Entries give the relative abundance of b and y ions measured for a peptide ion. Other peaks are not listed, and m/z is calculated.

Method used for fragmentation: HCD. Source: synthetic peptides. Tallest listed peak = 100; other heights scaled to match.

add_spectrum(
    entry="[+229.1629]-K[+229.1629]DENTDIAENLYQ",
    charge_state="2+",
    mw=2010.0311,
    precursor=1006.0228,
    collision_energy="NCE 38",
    peaks={
    147.076: (2, "y1"),
    310.140: (1, "y2"),
    581.311: (100, "b6++"),
    587.428: (4, "b1"),
    637.853: (31, "b7++"),
    673.372: (36, "b8++"),
    702.455: (6, "b2"),
    737.893: (43, "b9++"),
    794.915: (44, "b10++"),
    831.498: (2, "b3"),
    851.457: (6, "b11++"),
    945.541: (2, "b4"),
    1161.615: (13, "b6"),
    1274.699: (3, "b7"),
    1345.736: (3, "b8"),
    1474.779: (2, "b9"),
    1588.822: (1, "b10")
}
)

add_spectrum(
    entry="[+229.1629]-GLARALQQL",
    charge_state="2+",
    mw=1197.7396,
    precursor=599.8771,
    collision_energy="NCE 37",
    peaks={
    260.160: (29, "y2"),
    287.192: (14, "b1"),
    314.211: (43, "b4++"),
    349.729: (14, "b5++"),
    400.276: (29, "b2"),
    406.271: (14, "b6++"),
    470.301: (71, "b7++"),
    471.313: (29, "b3"),
    534.330: (100, "b8++"),
    799.478: (14, "y7"),
    939.594: (14, "b7")
}
)

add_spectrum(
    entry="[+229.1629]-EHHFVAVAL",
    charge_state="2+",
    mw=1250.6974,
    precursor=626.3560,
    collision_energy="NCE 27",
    peaks={
    203.139: (3, "y2"),
    390.703: (20, "b4++"),
    440.237: (34, "b5++"),
    475.756: (100, "b6++"),
    496.272: (3, "b2"),
    525.290: (63, "b7++"),
    560.809: (38, "b8++"),
    633.331: (5, "b3"),
    780.399: (3, "b4"),
    879.467: (3, "b5"),
    950.505: (2, "b6")
}
)

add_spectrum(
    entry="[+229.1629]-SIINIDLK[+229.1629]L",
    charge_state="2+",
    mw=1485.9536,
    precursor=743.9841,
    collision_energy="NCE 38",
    peaks={
    317.202: (89, "b1"),
    430.286: (76, "b2"),
    489.360: (51, "y2"),
    543.370: (41, "b3"),
    602.444: (100, "y3"),
    657.413: (62, "b4"),
    678.437: (40, "b8++"),
    717.471: (42, "y4"),
    770.497: (27, "b5"),
    830.555: (18, "y5"),
    885.524: (100, "b6"),
    944.598: (42, "y6"),
    998.608: (11, "b7"),
    1057.682: (22, "y7")
}
)

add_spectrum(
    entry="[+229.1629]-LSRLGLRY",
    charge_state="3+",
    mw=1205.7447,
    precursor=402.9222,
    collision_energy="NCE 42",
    peaks={
    182.081: (14, "y1"),
    226.137: (1, "y3++"),
    293.697: (42, "b3++"),
    311.190: (2, "y5++"),
    338.182: (20, "y2"),
    343.254: (100, "b1"),
    350.239: (4, "b4++"),
    378.750: (49, "b5++"),
    389.240: (2, "y6++"),
    430.286: (56, "b2"),
    432.756: (15, "y7++"),
    451.266: (14, "y3"),
    508.288: (85, "y4"),
    621.372: (35, "y5"),
    699.471: (2, "b4"),
    756.493: (4, "b5")
}
)

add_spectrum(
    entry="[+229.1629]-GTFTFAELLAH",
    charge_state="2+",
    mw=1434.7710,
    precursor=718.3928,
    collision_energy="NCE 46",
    peaks={
    156.077: (100, "y1"),
    227.114: (25, "y2"),
    287.192: (7, "b1"),
    340.198: (2, "y3"),
    388.239: (16, "b2"),
    535.308: (21, "b3"),
    636.355: (44, "b4"),
    783.424: (36, "b5"),
    854.461: (32, "b6"),
    983.504: (33, "b7"),
    1096.588: (3, "b8")
}
)

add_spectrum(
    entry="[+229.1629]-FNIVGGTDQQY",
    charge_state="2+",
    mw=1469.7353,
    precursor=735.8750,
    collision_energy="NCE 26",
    peaks={
    182.081: (6, "y1"),
    310.140: (12, "y2"),
    377.239: (2, "b1"),
    491.282: (6, "b2"),
    553.225: (2, "y4"),
    604.366: (35, "b3"),
    703.434: (100, "b4"),
    711.294: (2, "y6"),
    760.456: (28, "b5"),
    768.316: (7, "y7"),
    817.477: (22, "b6"),
    867.384: (3, "y8"),
    918.525: (36, "b7"),
    1033.552: (42, "b8"),
    1161.610: (39, "b9"),
    1289.669: (4, "b10")
}
)

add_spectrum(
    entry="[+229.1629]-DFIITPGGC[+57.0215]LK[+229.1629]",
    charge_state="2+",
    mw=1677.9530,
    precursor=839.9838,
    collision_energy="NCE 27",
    peaks={
    345.197: (32, "b1"),
    376.276: (19, "y1"),
    430.747: (3, "y6++"),
    481.271: (2, "y7++"),
    489.360: (6, "y2"),
    492.266: (33, "b2"),
    605.350: (60, "b3"),
    649.390: (2, "y3"),
    706.412: (4, "y4"),
    718.434: (55, "b4"),
    763.433: (6, "y5"),
    819.481: (63, "b5"),
    860.486: (100, "y6"),
    961.534: (42, "y7"),
    1030.577: (2, "b8"),
    1074.618: (25, "y8"),
    1187.702: (5, "y9"),
    1190.608: (2, "b9"),
    1303.692: (2, "b10"),
    1334.770: (5, "y10")
}
)

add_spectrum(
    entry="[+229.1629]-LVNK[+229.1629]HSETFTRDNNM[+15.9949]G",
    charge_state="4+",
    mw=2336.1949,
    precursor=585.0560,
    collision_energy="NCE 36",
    peaks={
    223.075: (7, "y2"),
    343.254: (10, "b1"),
    350.899: (24, "b5+++"),
    379.910: (37, "b6+++"),
    422.924: (27, "b7+++"),
    442.323: (10, "b2"),
    456.606: (12, "b8+++"),
    457.315: (98, "b4++"),
    525.845: (44, "b5++"),
    539.312: (5, "b10+++"),
    629.688: (15, "b12+++"),
    633.882: (17, "b7++"),
    667.702: (29, "b13+++"),
    684.406: (7, "b8++"),
    705.716: (100, "b14+++"),
    808.464: (2, "b10++"),
    823.336: (7, "y7"),
    970.405: (2, "y8"),
    1071.452: (5, "y9")
}
)

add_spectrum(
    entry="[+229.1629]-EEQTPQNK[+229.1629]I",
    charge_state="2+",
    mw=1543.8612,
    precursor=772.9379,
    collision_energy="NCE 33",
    peaks={
    359.213: (36, "b1"),
    414.761: (3, "y5++"),
    488.255: (45, "b2"),
    489.360: (15, "y2"),
    603.403: (16, "y3"),
    616.314: (39, "b3"),
    707.391: (64, "b8++"),
    717.362: (80, "b4"),
    731.461: (5, "y4"),
    828.514: (100, "y5"),
    929.562: (22, "y6"),
    942.473: (7, "b6"),
    1056.516: (7, "b7"),
    1057.620: (16, "y7"),
    1186.663: (14, "y8")
}
)

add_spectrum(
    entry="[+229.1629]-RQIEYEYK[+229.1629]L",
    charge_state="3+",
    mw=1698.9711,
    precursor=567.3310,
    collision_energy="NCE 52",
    peaks={
    132.102: (8, "y1"),
    193.639: (37, "b1++"),
    257.669: (33, "b2++"),
    314.211: (12, "b3++"),
    378.732: (65, "b4++"),
    386.271: (100, "b1"),
    460.264: (10, "b5++"),
    489.360: (35, "y2"),
    514.330: (17, "b2"),
    524.785: (13, "b6++"),
    627.414: (10, "b3"),
    652.423: (17, "y3"),
    756.457: (30, "b4"),
    781.466: (7, "y4"),
    919.520: (7, "b5"),
    1048.562: (10, "b6")
}
)

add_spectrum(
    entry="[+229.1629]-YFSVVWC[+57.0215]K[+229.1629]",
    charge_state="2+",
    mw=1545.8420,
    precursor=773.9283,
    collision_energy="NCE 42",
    peaks={
    376.276: (48, "y1"),
    393.234: (84, "b1"),
    536.306: (60, "y2"),
    540.302: (45, "b2"),
    627.334: (100, "b3"),
    722.386: (61, "y3"),
    726.402: (64, "b4"),
    821.454: (26, "y4"),
    825.471: (38, "b5"),
    920.523: (5, "y5"),
    1007.555: (8, "y6"),
    1011.550: (4, "b6"),
    1154.623: (7, "y7")
}
)

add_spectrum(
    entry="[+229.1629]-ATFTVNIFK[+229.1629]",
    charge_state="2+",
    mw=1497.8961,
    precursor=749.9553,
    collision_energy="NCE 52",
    peaks={
    301.207: (100, "b1"),
    376.276: (25, "y1"),
    402.255: (79, "b2"),
    523.344: (14, "y2"),
    549.323: (35, "b3"),
    636.428: (3, "y3"),
    650.371: (31, "b4"),
    749.440: (5, "b5"),
    750.471: (3, "y4"),
    863.482: (5, "b6")
}
)

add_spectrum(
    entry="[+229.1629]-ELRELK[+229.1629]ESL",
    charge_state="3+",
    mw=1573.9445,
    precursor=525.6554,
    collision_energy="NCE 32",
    peaks={
    132.102: (12, "y1"),
    219.134: (18, "y2"),
    314.703: (26, "b3++"),
    348.177: (3, "y3"),
    359.213: (55, "b1"),
    379.224: (14, "b4++"),
    409.763: (2, "y5++"),
    435.766: (3, "b5++"),
    472.297: (15, "b2"),
    552.335: (11, "y7++"),
    608.877: (100, "y8++"),
    678.916: (3, "b7++"),
    705.434: (17, "y4"),
    818.518: (9, "y5"),
    947.561: (8, "y6")
}
)